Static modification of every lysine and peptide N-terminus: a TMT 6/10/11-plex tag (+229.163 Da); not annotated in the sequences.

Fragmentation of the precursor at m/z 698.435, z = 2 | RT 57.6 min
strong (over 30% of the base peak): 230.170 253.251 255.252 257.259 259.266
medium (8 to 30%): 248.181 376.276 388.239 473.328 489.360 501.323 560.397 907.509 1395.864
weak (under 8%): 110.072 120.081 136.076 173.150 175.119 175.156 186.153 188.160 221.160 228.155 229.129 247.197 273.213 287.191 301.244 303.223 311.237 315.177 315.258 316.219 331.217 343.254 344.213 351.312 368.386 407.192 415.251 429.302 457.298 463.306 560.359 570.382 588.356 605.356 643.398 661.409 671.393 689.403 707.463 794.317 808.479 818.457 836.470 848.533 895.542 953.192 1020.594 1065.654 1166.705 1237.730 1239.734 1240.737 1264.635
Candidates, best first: {"TGLSTFALK": "almost certain"}
Molecular formula: C59[13C]8H112N12[15N]2O17; Calculated mass: 1394.8539 Da; Explained intensity: 37%; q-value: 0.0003; Observed mass: 1394.855 Da
Assigned peaks: imm F at 120.08 | intact tag at 230.17 | a1 at 303.22 | b1 at 331.22 | y1 at 376.28 | b2 at 388.24 | internal STFA at 407.19 | a3 at 473.33 | y2 at 489.36 | b3 at 501.32 | a4 at 560.36 | y3 at 560.40 | b4 at 588.36 | a5 at 661.41 | b5-H2O at 671.39 | b5 at 689.40 | y4 at 707.46 | a6 at 808.48 | b6-H2O at 818.46 | b6 at 836.47 | y6 at 895.54 | b7 at 907.51 | b8 at 1020.59 | y8 at 1065.65 | prec at 1395.86

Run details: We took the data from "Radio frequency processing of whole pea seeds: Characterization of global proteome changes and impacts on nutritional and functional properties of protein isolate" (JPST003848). The sample material stems from Lathyrus oleraceus subsp. oleraceus. Sample details: material: seed protein isolate. For digestion, trypsin was used. For these measurements the instrument was Q Exactive.